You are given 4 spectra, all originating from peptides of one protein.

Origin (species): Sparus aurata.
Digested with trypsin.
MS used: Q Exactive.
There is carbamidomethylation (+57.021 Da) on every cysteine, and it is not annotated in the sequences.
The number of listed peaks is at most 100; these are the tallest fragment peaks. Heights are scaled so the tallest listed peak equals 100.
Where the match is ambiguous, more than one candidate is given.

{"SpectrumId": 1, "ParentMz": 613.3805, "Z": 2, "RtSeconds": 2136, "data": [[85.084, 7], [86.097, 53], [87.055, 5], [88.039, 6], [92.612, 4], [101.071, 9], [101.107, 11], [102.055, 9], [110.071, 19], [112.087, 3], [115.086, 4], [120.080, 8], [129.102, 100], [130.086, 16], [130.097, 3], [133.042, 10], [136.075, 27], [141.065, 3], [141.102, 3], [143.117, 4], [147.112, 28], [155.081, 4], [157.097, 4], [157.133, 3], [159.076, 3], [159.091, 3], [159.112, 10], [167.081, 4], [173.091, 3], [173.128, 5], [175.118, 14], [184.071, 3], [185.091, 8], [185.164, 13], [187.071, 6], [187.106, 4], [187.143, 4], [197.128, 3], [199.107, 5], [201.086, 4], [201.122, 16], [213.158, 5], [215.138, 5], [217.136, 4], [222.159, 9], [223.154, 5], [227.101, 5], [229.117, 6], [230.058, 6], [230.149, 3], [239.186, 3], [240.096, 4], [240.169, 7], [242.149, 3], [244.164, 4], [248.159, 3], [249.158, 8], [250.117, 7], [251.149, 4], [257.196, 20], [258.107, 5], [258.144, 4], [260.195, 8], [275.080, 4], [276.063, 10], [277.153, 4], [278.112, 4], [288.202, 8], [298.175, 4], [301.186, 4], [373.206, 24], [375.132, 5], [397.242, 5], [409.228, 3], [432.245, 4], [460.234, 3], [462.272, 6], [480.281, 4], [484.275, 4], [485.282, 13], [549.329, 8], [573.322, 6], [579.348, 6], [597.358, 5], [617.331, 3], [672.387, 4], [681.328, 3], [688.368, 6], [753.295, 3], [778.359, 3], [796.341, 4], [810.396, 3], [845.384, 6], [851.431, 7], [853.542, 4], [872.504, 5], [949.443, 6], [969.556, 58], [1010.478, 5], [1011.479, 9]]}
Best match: KKPSLVSLPEK (almost certain, 99%)
Peak annotations: 147.112 is y1 | 373.206 is y3 | 573.322 is y5 | 672.387 is y6 | 872.504 is y8 | 969.556 is y9 | 485.282 is y9(2+) | 549.329 is y10(2+) | 257.196 is b2 | 853.542 is b8 | 129.102 is y1-H2O | 130.086 is y1-NH3 | 258.144 is y2-H2O | 239.186 is b2-H2O | 240.169 is b2-NH3 | 101.107 is a1 | 298.175 is int. PSL | 397.242 is int. PSLV | 484.275 is int. PSLVS | 597.358 is int. PSLVSL | 86.097 is immonium L/I | 102.055 is immonium E

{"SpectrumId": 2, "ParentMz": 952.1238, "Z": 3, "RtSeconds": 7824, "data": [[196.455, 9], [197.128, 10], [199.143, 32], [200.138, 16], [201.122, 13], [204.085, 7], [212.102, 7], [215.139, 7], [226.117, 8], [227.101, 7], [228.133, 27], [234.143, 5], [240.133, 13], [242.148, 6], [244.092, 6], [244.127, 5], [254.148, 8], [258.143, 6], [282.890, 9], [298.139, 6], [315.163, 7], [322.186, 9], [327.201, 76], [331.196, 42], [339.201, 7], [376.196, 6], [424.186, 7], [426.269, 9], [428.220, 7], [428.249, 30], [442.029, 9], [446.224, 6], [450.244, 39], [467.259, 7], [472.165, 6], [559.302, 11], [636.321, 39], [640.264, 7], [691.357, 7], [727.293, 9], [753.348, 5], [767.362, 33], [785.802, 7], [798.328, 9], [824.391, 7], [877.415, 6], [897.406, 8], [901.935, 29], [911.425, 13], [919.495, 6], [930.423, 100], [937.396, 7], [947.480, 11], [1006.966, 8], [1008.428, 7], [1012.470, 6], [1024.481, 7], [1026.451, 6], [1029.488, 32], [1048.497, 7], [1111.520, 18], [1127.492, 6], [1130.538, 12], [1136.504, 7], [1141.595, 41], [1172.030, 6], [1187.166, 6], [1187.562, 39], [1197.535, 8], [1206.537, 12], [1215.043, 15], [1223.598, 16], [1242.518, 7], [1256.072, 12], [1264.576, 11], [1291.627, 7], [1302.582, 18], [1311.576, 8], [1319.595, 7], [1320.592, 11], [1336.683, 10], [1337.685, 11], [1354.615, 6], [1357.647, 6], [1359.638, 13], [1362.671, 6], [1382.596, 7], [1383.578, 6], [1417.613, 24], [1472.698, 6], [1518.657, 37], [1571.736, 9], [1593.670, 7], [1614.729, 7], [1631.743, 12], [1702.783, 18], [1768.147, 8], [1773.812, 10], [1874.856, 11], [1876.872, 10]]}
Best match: VVQVSAGDSHTAALTDDGTVYMWGAFR (almost certain, 99%)
Peak annotations: 322.186 is y2 | 450.244 is y4 | 636.321 is y5 | 767.362 is y6 | 930.423 is y7 | 1029.488 is y8 | 1130.538 is y9 | 1187.562 is y10 | 1302.582 is y11 | 1417.613 is y12 | 1518.657 is y13 | 1631.743 is y14 | 1702.783 is y15 | 1773.812 is y16 | 1874.856 is y17 | 1215.043 is y23(2+) | 1264.576 is y24(2+) | 199.143 is b2 | 327.201 is b3 | 426.269 is b4 | 1223.598 is b13 | 1336.683 is b14 | 376.196 is y3-NH3 | 1012.470 is y8-NH3 | 1614.729 is y14-NH3 | 1127.492 is y21-NH3(2+) | 1206.537 is y23-NH3(2+) | 1256.072 is y24-NH3(2+) | 1319.595 is y25-H2O(2+) | 197.128 is int. LT-H2O | 200.138 is int. VQ-CO | 201.122 is int. TV | 215.139 is int. LT | 226.117 is int. TAA-H2O | 228.133 is int. VQ | 240.133 is int. VSA-H2O | 244.092 is int. AGD | 244.127 is int. TAA | 258.143 is int. VSA | 315.163 is int. QVS | 1337.685 is b14 13C

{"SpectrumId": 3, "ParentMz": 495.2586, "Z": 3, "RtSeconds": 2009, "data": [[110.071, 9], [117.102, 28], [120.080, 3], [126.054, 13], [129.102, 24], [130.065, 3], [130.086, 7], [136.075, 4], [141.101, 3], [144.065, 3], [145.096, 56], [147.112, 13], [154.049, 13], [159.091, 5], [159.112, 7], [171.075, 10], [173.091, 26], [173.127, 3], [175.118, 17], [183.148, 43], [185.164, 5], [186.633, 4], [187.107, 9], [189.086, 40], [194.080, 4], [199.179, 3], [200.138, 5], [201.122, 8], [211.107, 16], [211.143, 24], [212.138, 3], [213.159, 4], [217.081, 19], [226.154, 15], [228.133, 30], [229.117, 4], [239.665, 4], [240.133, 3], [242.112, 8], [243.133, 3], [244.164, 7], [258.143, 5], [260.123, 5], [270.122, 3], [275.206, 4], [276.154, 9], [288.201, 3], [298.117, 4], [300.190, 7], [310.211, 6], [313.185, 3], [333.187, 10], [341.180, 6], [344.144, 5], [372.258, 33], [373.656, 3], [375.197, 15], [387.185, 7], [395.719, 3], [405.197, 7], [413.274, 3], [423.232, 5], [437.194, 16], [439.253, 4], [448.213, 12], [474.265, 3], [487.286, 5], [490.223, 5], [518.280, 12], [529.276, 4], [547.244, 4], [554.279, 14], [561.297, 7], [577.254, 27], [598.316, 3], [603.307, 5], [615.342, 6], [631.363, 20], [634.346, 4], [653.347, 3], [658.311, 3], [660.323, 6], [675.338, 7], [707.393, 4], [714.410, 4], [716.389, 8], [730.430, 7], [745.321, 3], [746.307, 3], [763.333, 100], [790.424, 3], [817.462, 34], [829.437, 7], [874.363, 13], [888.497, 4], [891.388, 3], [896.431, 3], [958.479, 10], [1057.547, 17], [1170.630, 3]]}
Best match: SEPIVEDVQDPKK (almost certain, 99%)
Peak annotations: 147.112 is y1 | 275.206 is y2 | 372.258 is y3 | 186.633 is y3(2+) | 487.286 is y4 | 615.342 is y5 | 714.410 is y6 | 829.437 is y7 | 958.479 is y8 | 1057.547 is y9 | 529.276 is y9(2+) | 1170.630 is y10 | 634.346 is y11(2+) | 423.232 is y11(3+) | 217.081 is b2 | 129.102 is y1-H2O | 130.086 is y1-NH3 | 598.316 is y5-NH3 | 660.323 is b12-H2O(2+) | 189.086 is a2
Likely interfering peptide: VQWSDAER (2+, m/z 495.74): 175.118 is y1 | 228.133 is b2 | 375.197 is y3 | 490.223 is y4 | 577.254 is y5 | 763.333 is y6 | 891.388 is y7

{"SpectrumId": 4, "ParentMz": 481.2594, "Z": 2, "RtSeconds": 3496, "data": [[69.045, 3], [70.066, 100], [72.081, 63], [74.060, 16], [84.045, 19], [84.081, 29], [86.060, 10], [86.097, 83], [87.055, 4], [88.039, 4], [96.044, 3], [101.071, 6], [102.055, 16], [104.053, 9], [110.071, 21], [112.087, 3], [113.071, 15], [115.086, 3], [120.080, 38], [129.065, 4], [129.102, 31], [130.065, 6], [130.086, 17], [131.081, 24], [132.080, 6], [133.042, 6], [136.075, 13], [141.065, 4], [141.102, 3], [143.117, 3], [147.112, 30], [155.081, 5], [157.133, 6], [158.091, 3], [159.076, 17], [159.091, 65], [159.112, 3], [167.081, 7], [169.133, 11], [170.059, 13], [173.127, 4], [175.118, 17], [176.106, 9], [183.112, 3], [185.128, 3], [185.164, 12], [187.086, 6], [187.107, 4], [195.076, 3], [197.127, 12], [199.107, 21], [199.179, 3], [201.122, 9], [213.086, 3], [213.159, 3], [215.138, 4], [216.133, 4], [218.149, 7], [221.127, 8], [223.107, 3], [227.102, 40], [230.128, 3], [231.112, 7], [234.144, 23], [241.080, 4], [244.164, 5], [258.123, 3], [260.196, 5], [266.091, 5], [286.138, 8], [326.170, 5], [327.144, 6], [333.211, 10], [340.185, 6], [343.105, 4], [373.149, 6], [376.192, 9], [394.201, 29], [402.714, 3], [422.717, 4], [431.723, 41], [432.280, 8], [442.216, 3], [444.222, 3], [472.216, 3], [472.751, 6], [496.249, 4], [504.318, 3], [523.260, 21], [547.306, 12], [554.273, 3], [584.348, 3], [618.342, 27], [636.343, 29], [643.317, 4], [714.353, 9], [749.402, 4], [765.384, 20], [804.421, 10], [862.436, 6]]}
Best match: VPEIFSNR (almost certain, 99%)
Peak annotations: 175.118 is y1 | 376.192 is y3 | 523.260 is y4 | 636.343 is y5 | 765.384 is y6 | 862.436 is y7 | 431.723 is y7(2+) | 197.127 is b2 | 326.170 is b3 | 158.091 is y1-NH3 | 422.717 is y7-H2O(2+) | 169.133 is a2 | 340.185 is int. PEI | 70.066 is immonium P | 72.081 is immonium V | 84.045 is immonium E-H2O | 86.097 is immonium L/I | 87.055 is immonium N | 102.055 is immonium E | 112.087 is immonium R-NH3 | 120.080 is immonium F
Likely interfering peptide: GTWADVVSK (2+, m/z 481.75): 147.112 is y1 | 159.076 is b2 | 234.144 is y2 | 333.211 is y3 | 432.280 is y4 | 547.306 is y5 | 618.342 is y6 | 804.421 is y7

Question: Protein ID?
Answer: Regulator of chromosome condensation 1 (RCC1, A0A671W5U6).

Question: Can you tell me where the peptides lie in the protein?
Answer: SEPIVEDVQDPKK (12-24), KKPSLVSLPEK (60-70), VVQVSAGDSHTAALTDDGTVYMWGAFR (123-149), VPEIFSNR (209-216).

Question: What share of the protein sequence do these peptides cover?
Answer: Covered residues: 59/424 (14%).